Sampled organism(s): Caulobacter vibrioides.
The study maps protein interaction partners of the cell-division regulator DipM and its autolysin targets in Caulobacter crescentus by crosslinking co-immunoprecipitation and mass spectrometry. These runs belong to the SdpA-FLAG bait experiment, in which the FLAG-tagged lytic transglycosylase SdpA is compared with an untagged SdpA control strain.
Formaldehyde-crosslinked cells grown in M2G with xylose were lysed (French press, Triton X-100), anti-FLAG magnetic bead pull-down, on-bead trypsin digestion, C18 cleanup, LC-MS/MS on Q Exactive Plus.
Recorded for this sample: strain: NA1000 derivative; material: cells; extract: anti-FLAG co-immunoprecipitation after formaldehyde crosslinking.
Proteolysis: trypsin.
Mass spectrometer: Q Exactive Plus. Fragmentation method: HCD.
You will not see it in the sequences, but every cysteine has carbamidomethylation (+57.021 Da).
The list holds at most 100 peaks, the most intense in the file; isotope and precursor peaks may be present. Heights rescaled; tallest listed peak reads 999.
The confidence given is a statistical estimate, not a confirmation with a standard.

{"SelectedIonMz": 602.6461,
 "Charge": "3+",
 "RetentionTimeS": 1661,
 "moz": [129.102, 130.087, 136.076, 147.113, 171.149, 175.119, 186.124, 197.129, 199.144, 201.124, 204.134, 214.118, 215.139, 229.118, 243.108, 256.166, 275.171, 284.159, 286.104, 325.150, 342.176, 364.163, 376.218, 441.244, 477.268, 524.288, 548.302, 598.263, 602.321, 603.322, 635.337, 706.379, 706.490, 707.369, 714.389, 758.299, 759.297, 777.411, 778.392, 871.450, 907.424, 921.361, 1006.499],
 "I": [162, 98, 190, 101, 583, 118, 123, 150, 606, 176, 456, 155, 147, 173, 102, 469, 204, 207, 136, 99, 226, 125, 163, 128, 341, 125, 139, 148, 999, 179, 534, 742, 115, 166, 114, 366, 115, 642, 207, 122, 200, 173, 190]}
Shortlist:
1. VNGAVTITDSAAASATTAGK, probability 0.99
PTMs: none | Calculated monoisotopic mass: 1804.9167 Da | Precursor mass error: -0.1 ppm | Bonds covered: 13 of 19 | Protein match: S-layer protein (rsaA, P35828) | Position in protein: 475-494 | Organism: Caulobacter vibrioides | Measured neutral mass: 1804.916 Da | Order not shown by the fragments: V1-N2, G3-A4, T6-D9, S10-A11
Ions assigned:
  147.113 y1 +K
  204.134 y2 +G
  275.171 y3 +A
  376.218 y4 +T
  477.268 y5 +T
  548.302 y6 +A
  635.337 y7 +S
  706.379 y8 +A
  777.411 y9 +A
  214.118 b2 +VN
  342.176 b4 +GA
  441.244 b5 +V
  871.450 b9
  129.102 y1-H2O
  130.087 y1-NH3
  325.150 b4-NH3
  524.288 b6-H2O
  186.124 a2
  197.129 int. TI-H2O
  201.124 int. VT
  215.139 int. TI
  243.108 int. NGA